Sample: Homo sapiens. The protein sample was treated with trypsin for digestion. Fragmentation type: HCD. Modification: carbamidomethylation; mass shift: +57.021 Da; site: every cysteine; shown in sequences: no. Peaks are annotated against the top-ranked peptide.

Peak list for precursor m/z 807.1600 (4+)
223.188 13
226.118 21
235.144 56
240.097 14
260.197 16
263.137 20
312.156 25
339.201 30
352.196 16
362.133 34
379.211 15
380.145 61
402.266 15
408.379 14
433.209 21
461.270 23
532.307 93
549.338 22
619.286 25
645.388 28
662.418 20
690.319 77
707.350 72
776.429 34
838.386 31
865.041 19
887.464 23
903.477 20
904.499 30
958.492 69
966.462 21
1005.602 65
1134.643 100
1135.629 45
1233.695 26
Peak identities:
  260.197 y_2
  461.270 y_4
  532.307 y_5
  645.388 y_6
  776.429 y_7
  904.499 y_8
  379.211 b_3
  707.350 b_6
  838.386 b_7
  966.462 b_8
  887.464 y_8-17
  619.286 b_5-17
  690.319 b_6-17
  352.196 internal-LTH
Putative peptide: QLHEQAMQFGQLLTHLDTTQQMIANSLK isolated at M+1 (0.90)
Modified residues: none; Molecular formula: C139H226N40O44S2; Backbone bonds with an ion: 10 of 27; Precursor neutral mass: 3224.611 Da (M+1 peak); Order not shown by the fragments: Q1-H3, E4-A6, F9-Q20, N25-S26, L27-K28